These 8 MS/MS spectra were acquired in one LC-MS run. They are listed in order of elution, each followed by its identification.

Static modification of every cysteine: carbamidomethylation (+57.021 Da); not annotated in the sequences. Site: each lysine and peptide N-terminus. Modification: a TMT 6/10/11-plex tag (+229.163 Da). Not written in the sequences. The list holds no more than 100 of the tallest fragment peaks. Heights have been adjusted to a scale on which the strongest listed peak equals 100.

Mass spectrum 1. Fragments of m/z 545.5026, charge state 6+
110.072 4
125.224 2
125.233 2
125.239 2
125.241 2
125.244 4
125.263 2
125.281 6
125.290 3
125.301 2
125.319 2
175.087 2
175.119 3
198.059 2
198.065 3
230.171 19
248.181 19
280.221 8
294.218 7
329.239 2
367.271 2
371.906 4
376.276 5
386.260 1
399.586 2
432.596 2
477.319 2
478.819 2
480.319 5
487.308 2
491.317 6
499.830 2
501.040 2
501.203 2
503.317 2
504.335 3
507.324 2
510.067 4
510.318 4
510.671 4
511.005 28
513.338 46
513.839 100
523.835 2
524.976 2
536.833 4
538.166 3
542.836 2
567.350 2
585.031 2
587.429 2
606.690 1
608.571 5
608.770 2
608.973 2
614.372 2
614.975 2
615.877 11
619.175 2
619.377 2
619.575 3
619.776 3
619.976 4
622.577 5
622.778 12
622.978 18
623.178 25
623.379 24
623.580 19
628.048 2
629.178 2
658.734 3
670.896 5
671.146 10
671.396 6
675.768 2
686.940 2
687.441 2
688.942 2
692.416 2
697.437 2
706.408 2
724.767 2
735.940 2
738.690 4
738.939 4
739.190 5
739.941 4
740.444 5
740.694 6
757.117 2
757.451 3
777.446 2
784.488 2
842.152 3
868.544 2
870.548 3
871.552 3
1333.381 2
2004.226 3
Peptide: KPSARPPTGSLKEPSSPEKK with an M+1 precursor
Confidence: very likely, 90%
Theoretical neutral mass: 3265.9736 Da; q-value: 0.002
Assignments: {"y1+": 376.276, "y2++": 367.271, "y4++": 480.319, "y5++": 523.835, "y6++": 567.350, "y7++": 615.877, "y12+++": 658.734, "y13+++": 692.416, "y14+++": 724.767, "y15+++": 757.117, "b1+": 587.429, "b1++": 294.218, "b3++": 386.260, "b5++": 499.830, "y8-H2O++": 671.396, "b5-NH3++": 491.317, "whole tag": 230.171, "y15+++ isotope": 757.451}

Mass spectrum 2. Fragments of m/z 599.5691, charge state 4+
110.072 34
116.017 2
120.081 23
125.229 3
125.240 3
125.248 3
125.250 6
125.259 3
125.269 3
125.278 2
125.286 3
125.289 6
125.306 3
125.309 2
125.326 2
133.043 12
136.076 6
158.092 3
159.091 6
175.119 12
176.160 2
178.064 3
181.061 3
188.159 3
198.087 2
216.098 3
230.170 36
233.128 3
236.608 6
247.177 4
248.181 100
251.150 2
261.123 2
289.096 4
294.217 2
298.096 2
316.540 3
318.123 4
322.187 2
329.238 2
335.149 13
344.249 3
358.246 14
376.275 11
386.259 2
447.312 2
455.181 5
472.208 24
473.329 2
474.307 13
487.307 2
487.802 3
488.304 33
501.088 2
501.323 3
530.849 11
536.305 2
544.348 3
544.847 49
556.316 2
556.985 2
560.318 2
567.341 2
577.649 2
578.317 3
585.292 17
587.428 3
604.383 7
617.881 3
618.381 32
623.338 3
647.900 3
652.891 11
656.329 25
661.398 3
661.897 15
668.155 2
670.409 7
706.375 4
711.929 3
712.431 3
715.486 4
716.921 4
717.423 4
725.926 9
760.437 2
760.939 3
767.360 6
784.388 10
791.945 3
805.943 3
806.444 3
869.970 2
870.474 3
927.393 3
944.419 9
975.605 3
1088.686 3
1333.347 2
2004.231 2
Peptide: KQPYLFSQCQAIHCR with an M+1 precursor
Confidence: near certain, 99%
Theoretical neutral mass: 2393.2502 Da; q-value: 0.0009; Organism: Gadus morhua
Assignments: {"y1+": 175.119, "y2+": 335.149, "y3+": 472.208, "y3++": 236.608, "y4+": 585.292, "y5+": 656.329, "y6+": 784.388, "y7+": 944.419, "b1+": 587.428, "b1++": 294.217, "b2+": 715.486, "b2++": 358.246, "b4+": 975.605, "b4++": 488.304, "b5+": 1088.686, "b5++": 544.847, "b6++": 618.381, "b7++": 661.897, "b8++": 725.926, "b9++": 805.943, "b10++": 869.970, "y1-NH3+": 158.092, "y2-NH3+": 318.123, "y3-NH3+": 455.181, "y6-NH3+": 767.360, "y7-NH3+": 927.393, "b7-H2O++": 652.891, "b8-H2O++": 716.921, "int(SQ-H2O)": 198.087, "int(SQ)": 216.098, "int(PY-CO)": 233.128, "int(IH)": 251.150, "int(PY)": 261.123, "int(QC)": 289.096, "int(HC)": 298.096, "int(AIH)": 322.187, "immonium H": 110.072, "immonium F": 120.081, "immonium C(cam)": 133.043, "immonium Y": 136.076, "whole tag": 230.170, "b8-H2O++ isotope": 717.423, "b9++ isotope": 806.444, "b10++ isotope": 870.474}

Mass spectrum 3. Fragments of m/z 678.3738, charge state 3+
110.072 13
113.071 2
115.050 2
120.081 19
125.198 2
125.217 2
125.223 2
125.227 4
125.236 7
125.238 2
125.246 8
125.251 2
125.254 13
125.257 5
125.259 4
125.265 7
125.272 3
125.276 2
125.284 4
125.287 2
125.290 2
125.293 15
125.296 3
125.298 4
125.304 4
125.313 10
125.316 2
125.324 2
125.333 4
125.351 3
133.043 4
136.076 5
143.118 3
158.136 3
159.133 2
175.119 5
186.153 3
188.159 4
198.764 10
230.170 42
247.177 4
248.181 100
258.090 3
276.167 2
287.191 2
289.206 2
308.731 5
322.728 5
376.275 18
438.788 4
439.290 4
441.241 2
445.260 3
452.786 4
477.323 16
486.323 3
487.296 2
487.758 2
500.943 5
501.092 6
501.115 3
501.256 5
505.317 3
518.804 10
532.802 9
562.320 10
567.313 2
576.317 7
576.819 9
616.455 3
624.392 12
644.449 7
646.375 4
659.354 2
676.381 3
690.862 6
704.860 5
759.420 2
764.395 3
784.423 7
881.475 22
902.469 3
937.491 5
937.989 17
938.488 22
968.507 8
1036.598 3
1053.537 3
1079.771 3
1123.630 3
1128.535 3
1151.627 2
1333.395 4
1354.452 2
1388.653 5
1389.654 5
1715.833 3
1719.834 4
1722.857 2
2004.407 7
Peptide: GKPYCSPCFTK with an M+1 precursor
Confidence: near certain, 99%
Theoretical neutral mass: 2031.0890 Da; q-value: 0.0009; Organism: Gadus morhua
Assignments: {"y1+": 376.275, "y2+": 477.323, "y3+": 624.392, "y4+": 784.423, "y5+": 881.475, "y5++": 441.241, "y6+": 968.507, "y7+": 1128.535, "y9+": 1388.653, "b1+": 287.191, "b2+": 644.449, "b2++": 322.728, "b4++": 452.786, "b5++": 532.802, "b6+": 1151.627, "b6++": 576.317, "b8++": 704.860, "b6-H2O++": 567.313, "a2+": 616.455, "a6+": 1123.630, "immonium F": 120.081, "immonium C(cam)": 133.043, "immonium Y": 136.076, "whole tag": 230.170, "b6++ isotope": 576.819, "y9+ isotope": 1389.654}

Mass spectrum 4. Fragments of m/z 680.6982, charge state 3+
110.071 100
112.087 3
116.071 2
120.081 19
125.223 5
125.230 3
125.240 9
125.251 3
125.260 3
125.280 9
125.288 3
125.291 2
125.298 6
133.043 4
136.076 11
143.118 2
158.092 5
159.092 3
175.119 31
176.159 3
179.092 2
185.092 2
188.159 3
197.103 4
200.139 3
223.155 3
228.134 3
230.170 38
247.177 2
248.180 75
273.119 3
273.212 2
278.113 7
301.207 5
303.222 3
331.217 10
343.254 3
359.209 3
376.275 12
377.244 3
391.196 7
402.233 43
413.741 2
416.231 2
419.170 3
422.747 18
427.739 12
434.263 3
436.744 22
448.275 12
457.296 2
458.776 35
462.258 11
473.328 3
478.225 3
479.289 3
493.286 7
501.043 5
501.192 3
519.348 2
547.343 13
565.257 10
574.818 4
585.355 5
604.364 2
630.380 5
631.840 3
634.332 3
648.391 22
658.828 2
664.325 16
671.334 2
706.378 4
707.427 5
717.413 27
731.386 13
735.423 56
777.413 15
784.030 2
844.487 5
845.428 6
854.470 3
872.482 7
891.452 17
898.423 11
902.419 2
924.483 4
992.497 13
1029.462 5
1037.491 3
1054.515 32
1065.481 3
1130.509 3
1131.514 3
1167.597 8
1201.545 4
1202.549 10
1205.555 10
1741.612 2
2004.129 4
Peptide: AFVTSHIYNIVSSTDR with an M+1 precursor
Confidence: near certain, 99%
Theoretical neutral mass: 2038.0686 Da; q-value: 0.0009
Assignments: {"y1+": 175.119, "y3+": 391.196, "y4+": 478.225, "y5+": 565.257, "y6+": 664.325, "y7+": 777.413, "y8+": 891.452, "y9+": 1054.515, "y10+": 1167.597, "b1+": 301.207, "b2+": 448.275, "b3+": 547.343, "b4+": 648.391, "b5+": 735.423, "b6+": 872.482, "b6++": 436.744, "b7++": 493.286, "b8++": 574.818, "b9++": 631.840, "y1-NH3+": 158.092, "y2-NH3+": 273.119, "y9-NH3+": 1037.491, "b4-H2O+": 630.380, "b5-H2O+": 717.413, "b6-H2O+": 854.470, "b6-H2O++": 427.739, "a1+": 273.212, "a3+": 519.348, "a5+": 707.427, "a6+": 844.487, "int(NI-CO)": 200.139, "int(NI)": 228.134, "int(YN)": 278.113, "immonium H": 110.071, "immonium R-NH3": 112.087, "immonium F": 120.081, "immonium Y": 136.076, "whole tag": 230.170}

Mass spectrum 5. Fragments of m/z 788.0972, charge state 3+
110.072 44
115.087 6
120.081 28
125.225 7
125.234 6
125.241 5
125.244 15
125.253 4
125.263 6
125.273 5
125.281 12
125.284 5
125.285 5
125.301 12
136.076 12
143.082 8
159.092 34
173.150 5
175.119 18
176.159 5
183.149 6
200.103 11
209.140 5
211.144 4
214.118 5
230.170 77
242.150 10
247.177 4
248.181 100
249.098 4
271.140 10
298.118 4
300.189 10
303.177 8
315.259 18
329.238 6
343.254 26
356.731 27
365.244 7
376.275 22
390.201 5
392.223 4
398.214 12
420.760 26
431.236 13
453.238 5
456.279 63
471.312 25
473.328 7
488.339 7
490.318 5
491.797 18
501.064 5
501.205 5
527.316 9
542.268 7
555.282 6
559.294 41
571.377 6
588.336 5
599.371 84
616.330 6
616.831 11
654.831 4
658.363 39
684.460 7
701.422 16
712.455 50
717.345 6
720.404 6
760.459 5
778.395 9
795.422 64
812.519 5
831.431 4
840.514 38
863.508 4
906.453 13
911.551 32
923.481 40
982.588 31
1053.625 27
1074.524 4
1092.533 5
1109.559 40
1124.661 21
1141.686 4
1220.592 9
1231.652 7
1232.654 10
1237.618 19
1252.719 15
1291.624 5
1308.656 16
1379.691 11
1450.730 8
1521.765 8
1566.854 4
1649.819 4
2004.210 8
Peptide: LQQLQAAAAQWQHVQQQR with an M+1 precursor
Confidence: near certain, 99%
Theoretical neutral mass: 2360.2664 Da; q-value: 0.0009; Organism: Gadus morhua
Assignments: {"y1+": 175.119, "y2+": 303.177, "y3+": 431.236, "y4+": 559.294, "y5+": 658.363, "y6+": 795.422, "y6++": 398.214, "y7+": 923.481, "y8+": 1109.559, "y8++": 555.282, "y9+": 1237.618, "y10+": 1308.656, "y10++": 654.831, "y11+": 1379.691, "y12+": 1450.730, "y13+": 1521.765, "y14+": 1649.819, "b1+": 343.254, "b2+": 471.312, "b3+": 599.371, "b4+": 712.455, "b5+": 840.514, "b6+": 911.551, "b7+": 982.588, "b8+": 1053.625, "b9+": 1124.661, "b10+": 1252.719, "b12+": 1566.854, "y4-NH3+": 542.268, "y6-NH3+": 778.395, "y7-NH3+": 906.453, "y8-NH3+": 1092.533, "y9-NH3+": 1220.592, "y10-NH3+": 1291.624, "a1+": 315.259, "a3+": 571.377, "a4+": 684.460, "a5+": 812.519, "int(AA-CO)": 115.087, "int(AA)": 143.082, "int(QA)": 200.103, "int(AAA)": 214.118, "int(QL)": 242.150, "int(QAA)": 271.140, "immonium H": 110.072, "immonium W": 159.092, "whole tag": 230.170}

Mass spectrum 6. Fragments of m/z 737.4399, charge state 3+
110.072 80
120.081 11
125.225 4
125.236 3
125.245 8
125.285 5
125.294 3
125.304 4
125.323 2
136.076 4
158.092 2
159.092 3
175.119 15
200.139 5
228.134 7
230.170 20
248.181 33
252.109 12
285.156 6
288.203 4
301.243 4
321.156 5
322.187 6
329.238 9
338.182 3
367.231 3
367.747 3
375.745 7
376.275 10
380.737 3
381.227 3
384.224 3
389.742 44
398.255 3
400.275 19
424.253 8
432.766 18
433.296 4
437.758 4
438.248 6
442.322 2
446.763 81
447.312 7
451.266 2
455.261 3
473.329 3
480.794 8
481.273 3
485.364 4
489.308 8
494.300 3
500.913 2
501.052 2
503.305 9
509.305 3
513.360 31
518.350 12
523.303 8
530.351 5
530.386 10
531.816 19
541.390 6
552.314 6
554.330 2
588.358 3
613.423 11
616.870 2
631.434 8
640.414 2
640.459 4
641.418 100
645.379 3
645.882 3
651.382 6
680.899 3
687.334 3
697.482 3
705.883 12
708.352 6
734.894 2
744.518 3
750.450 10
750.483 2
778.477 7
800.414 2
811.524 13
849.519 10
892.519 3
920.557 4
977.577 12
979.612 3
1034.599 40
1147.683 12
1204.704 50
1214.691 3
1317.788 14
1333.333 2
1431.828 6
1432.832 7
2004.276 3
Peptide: VALQHNIGLGGAVVVTLYR with an M+1 precursor
Confidence: near certain, 99%
Theoretical neutral mass: 2208.2946 Da; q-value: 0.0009; Organism: Gadus morhua
Assignments: {"y1+": 175.119, "y2+": 338.182, "y3+": 451.266, "y4+": 552.314, "y5+": 651.382, "y6+": 750.450, "y7+": 849.519, "y8+": 920.557, "y9+": 977.577, "y10+": 1034.599, "y11+": 1147.683, "y12+": 1204.704, "y13+": 1317.788, "y14+": 1431.828, "b1+": 329.238, "b2+": 400.275, "b3+": 513.360, "b4+": 641.418, "b5+": 778.477, "b5++": 389.742, "b6+": 892.519, "b6++": 446.763, "b7++": 503.305, "b8++": 531.816, "b9++": 588.358, "b10++": 616.870, "b11++": 645.379, "b12++": 680.899, "y1-NH3+": 158.092, "y2-NH3+": 321.156, "b5-H2O++": 380.737, "b5-NH3++": 381.227, "b6-H2O++": 437.758, "b6-NH3++": 438.248, "b7-H2O++": 494.300, "b8-NH3++": 523.303, "a1+": 301.243, "a3+": 485.364, "a4+": 613.423, "a5+": 750.483, "int(NI-CO)": 200.139, "int(NI)": 228.134, "int(HN)": 252.109, "int(NIG)": 285.156, "immonium H": 110.072, "immonium Y": 136.076, "whole tag": 230.170, "b11++ isotope": 645.882, "y14+ isotope": 1432.832}

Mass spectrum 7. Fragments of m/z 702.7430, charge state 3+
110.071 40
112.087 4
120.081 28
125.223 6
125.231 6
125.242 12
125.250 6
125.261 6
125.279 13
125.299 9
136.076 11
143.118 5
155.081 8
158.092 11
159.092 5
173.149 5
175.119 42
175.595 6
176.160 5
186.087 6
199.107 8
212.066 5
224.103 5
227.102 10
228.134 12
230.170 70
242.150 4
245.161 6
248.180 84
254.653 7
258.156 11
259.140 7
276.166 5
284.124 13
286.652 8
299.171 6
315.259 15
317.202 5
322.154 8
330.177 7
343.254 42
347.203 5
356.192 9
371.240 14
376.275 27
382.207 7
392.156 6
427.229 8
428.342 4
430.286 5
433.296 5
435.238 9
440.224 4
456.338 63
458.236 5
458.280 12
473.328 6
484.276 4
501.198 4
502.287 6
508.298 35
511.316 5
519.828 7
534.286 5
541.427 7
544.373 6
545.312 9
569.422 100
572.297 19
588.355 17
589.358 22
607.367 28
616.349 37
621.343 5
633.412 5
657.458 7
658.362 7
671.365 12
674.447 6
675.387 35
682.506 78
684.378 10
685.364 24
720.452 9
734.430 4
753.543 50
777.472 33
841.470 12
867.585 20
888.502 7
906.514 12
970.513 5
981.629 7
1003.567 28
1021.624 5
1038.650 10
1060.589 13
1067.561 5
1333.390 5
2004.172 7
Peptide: LIILANNGPEGLVHIM[Oxidation]R with an M+1 precursor
Confidence: near certain, 99%
Theoretical neutral mass: 2104.2030 Da; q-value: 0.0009
Assignments: {"y1+": 175.119, "y2+": 322.154, "y3+": 435.238, "y4+": 572.297, "y4++": 286.652, "y5+": 671.365, "y7+": 841.470, "y8+": 970.513, "y9+": 1067.561, "y9++": 534.286, "b1+": 343.254, "b2+": 456.338, "b3+": 569.422, "b4+": 682.506, "b5+": 753.543, "b6+": 867.585, "b7+": 981.629, "b8+": 1038.650, "y1-NH3+": 158.092, "y2-CH4SO+": 258.156, "y3-CH4SO+": 371.240, "y4-CH4SO+": 508.298, "y4-CH4SO++": 254.653, "y5-CH4SO+": 607.367, "y6-CH4SO+": 720.452, "y7-CH4SO+": 777.472, "y8-CH4SO+": 906.514, "y9-CH4SO+": 1003.567, "y9-CH4SO++": 502.287, "y10-CH4SO+": 1060.589, "b8-NH3+": 1021.624, "a1+": 315.259, "a2+": 428.342, "a3+": 541.427, "int(GPE)": 284.124, "int(LAN)": 299.171, "immonium H": 110.071, "immonium R-NH3": 112.087, "whole tag": 230.170}

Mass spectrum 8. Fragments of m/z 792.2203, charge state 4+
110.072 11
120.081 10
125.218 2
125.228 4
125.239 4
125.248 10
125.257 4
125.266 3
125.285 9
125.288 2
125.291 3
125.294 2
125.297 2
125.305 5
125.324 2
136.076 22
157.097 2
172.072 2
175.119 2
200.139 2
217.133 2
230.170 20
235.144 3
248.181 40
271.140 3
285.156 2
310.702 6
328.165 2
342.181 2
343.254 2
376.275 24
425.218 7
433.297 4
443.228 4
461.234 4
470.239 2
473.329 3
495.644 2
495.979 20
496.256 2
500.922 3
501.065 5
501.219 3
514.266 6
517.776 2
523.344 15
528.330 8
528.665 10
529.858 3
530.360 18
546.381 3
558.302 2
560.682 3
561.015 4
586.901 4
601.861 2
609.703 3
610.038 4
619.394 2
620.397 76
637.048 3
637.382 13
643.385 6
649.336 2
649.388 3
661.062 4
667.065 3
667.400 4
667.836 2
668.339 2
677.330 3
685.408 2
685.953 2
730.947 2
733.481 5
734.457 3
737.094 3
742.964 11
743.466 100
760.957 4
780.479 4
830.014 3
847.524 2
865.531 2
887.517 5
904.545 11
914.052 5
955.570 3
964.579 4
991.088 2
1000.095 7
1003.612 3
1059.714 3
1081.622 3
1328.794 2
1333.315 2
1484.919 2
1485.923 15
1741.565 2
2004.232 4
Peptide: KKDLPTDPPFTAYVGNLPFK with an M+1 precursor
Confidence: near certain, 99%
Theoretical neutral mass: 3163.8457 Da; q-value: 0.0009
Assignments: {"y1+": 376.275, "y2+": 523.344, "y3+": 620.397, "y3++": 310.702, "y4+": 733.481, "y5+": 847.524, "y6+": 904.545, "y7+": 1003.612, "b3+": 1059.714, "b3++": 530.360, "b4++": 586.901, "b6++": 685.953, "b7+": 1485.923, "b7++": 743.466, "b7+++": 495.979, "b8+++": 528.330, "b9+++": 560.682, "b10++": 914.052, "b10+++": 609.703, "b11++": 964.579, "b11+++": 643.385, "b12++": 1000.095, "b12+++": 667.065, "b13++": 1081.622, "y6-NH3+": 887.517, "b7-H2O++": 734.457, "b11-H2O++": 955.570, "b12-H2O++": 991.088, "int(VG)": 157.097, "int(GN)": 172.072, "int(VGN)": 271.140, "int(GNL)": 285.156, "int(PPF)": 342.181, "int(PPFT)": 443.228, "int(PPFTA)": 514.266, "int(PPFTAY)": 677.330, "immonium F": 120.081, "immonium Y": 136.076, "whole tag": 230.170, "b8+++ isotope": 528.665, "b9+++ isotope": 561.015, "b10+++ isotope": 610.038, "b12+++ isotope": 667.400}

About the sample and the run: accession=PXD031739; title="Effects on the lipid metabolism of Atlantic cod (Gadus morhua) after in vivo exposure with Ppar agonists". The sample was sourced from Gadus morhua. The sample: material: liver. The protein sample was treated with trypsin for digestion. Instrument: Q Exactive (fragmentation by HCD).